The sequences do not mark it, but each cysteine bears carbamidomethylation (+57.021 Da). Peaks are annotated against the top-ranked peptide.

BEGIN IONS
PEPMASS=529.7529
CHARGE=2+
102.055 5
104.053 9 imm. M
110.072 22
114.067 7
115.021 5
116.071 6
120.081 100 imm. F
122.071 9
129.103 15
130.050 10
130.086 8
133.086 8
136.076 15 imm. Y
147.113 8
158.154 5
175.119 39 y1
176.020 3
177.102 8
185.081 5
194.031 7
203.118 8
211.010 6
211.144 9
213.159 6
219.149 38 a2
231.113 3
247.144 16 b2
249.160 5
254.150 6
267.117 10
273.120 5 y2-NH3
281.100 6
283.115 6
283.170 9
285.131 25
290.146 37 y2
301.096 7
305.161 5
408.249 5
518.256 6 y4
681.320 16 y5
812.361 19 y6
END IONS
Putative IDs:
1. VFMYLN[Deamidated]DR - 99%
Modified residues: deamidation on N6
Formula: C48H71N11O14S
Calculated mass: 1057.4903 Da
Error: +0.9 ppm
Bonds covered: 5 of 7
Measured neutral mass: 1057.491 Da
Residues whose order the peaks leave open: V1-F2, L5-N6

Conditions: The sample under study is from Rattus norvegicus. The sample: method: nanoLC-MS/MS, data-dependent acquisition, label-free. Proteins were cut into peptides with trypsin.